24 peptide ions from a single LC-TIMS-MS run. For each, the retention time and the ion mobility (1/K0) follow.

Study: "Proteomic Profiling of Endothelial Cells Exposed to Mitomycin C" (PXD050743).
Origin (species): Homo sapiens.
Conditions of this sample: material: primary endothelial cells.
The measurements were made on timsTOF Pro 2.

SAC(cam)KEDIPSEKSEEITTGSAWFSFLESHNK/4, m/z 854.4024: 48.5 min, 1/K0 1.090
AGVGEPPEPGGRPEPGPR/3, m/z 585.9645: 13.0 min, 1/K0 0.896
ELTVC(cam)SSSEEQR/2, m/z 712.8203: 11.3 min, 1/K0 0.980
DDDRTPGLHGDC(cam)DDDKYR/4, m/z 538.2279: 9.4 min, 1/K0 0.851
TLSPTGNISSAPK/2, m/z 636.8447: 16.5 min, 1/K0 0.980
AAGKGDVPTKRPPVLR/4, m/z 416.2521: 10.3 min, 1/K0 0.808
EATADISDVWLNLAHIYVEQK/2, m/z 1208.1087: 61.0 min, 1/K0 1.456
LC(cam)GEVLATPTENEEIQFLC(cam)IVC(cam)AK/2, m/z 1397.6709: 59.4 min, 1/K0 1.391
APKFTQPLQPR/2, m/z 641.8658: 24.8 min, 1/K0 0.976
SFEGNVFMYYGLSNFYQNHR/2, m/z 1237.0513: 56.0 min, 1/K0 1.383
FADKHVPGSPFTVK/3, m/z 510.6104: 20.5 min, 1/K0 0.852
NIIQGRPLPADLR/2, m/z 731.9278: 27.9 min, 1/K0 1.042
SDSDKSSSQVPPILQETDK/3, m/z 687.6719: 25.9 min, 1/K0 0.856
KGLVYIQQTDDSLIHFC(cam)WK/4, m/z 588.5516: 50.3 min, 1/K0 0.906
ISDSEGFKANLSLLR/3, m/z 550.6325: 38.1 min, 1/K0 0.829
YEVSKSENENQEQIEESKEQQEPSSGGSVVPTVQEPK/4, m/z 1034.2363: 21.2 min, 1/K0 0.933
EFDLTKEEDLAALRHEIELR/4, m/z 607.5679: 47.1 min, 1/K0 0.891
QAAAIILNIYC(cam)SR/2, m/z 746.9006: 46.3 min, 1/K0 1.036
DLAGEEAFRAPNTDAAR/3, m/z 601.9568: 23.1 min, 1/K0 0.776
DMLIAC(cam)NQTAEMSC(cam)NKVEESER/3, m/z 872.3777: 26.4 min, 1/K0 0.982
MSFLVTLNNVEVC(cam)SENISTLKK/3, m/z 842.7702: 54.5 min, 1/K0 1.063
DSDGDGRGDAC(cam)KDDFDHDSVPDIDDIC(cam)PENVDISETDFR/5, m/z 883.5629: 47.0 min, 1/K0 1.059
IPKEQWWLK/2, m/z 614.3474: 30.7 min, 1/K0 0.944
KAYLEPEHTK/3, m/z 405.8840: 7.3 min, 1/K0 0.708